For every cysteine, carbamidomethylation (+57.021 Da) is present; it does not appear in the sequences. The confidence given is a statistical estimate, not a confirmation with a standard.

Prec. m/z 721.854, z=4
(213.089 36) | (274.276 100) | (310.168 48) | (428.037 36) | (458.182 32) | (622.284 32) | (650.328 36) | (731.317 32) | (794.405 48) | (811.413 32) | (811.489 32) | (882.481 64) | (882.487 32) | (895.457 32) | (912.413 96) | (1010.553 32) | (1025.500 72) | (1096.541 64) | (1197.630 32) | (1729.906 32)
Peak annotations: 912.413 -> y7; 1025.500 -> y8; 1096.541 -> y9; 882.481 -> b9; 794.405 -> b8-NH3
What it could be:
1. VNNIGEIAAAGADMFVAGSAIFDQPDYK (60%)
2. none of these (40%)
Neutral mass: 2883.387 Da

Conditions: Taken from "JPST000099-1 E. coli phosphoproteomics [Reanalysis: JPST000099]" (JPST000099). Material from Escherichia coli was analysed. The sample was digested using trypsin. Instrument used: TripleTOF 5600.